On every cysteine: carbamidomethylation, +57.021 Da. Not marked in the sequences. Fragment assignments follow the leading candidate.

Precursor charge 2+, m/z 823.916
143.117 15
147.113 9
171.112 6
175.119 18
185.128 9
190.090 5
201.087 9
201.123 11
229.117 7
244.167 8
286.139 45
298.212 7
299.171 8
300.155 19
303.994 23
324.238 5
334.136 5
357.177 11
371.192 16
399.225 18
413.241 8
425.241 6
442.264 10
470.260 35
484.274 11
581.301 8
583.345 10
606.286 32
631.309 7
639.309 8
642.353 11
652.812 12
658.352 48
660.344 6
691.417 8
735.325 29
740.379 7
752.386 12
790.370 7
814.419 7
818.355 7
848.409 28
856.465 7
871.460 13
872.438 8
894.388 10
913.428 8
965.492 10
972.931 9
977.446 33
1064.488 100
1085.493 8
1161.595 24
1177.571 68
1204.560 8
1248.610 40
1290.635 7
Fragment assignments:
mz,ion
143.117,a2
171.112,b2
175.119,y1
185.128,internal LA
201.123,internal LS
229.117,internal DL
286.139,b3
298.212,internal LAL
300.155,internal DLA
399.225,b4
413.241,internal DLAL
442.264,a5
470.260,b5
583.345,b6
606.286,y5
735.325,y6
848.409,y7
977.446,y8
1064.488,y9
1177.571,y10
1248.610,y11
Candidates, best first:
1. AVDLALSELESQTDR (99%)
Modified residues: none; Intensity explained: 59%; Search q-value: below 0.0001; Protein: Laminin subunit alpha-5 (LAMA5, A0A3Q1MA79)

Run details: The specimen is from Bos taurus. Tissue homogenised with beads, protein extracted and digested with the PreOmics iST kit; peptides in 3% acetonitrile/0.1% formic acid analysed by label-free nanoLC-MS/MS on an M-Class UPLC coupled to a Q Exactive HF-X; MaxQuant/Andromeda search. The digestion used trypsin. Fragmented using HCD.